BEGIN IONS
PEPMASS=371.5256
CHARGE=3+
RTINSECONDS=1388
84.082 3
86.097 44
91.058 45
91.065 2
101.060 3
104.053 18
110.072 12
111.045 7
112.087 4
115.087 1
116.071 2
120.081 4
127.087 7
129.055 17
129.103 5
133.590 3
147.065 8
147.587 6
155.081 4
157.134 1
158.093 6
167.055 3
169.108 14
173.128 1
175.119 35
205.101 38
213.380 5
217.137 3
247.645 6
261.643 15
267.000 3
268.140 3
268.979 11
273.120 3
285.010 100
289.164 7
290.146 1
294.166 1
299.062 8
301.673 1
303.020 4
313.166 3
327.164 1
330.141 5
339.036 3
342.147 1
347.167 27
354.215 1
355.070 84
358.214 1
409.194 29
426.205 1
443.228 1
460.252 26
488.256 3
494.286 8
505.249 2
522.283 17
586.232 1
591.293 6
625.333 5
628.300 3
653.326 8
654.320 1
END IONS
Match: HRDIMLGDR - 99%
Modified residues: none | Elemental formula: C45H77N17O14S | Calculated mass: 1111.5557 Da | Explained intensity: 44% | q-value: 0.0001 | Protein's organism: Dreissena polymorpha | Neutral mass: 1111.555 Da
Fragment matches:
86.097 immonium L/I
205.101 b3^2
175.119 y1
409.194 b3
347.167 y3
460.252 y4
104.053 immonium M
522.283 b4
261.643 b4^2
110.072 immonium H
494.286 a4
158.093 y1-NH3
591.293 y5
147.587 b2^2
330.141 y3-NH3
112.087 immonium R-NH3
273.120 y2-NH3
488.256 y8^2
505.249 b4-NH3
358.214 IML internal
443.228 y4-NH3
327.164 b5^2
290.146 y2
294.166 b2

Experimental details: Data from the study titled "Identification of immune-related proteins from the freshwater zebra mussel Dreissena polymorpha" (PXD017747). Sampled organism(s): Dreissena polymorpha. Proteins were cut into peptides with trypsin. Acquired on Q Exactive HF.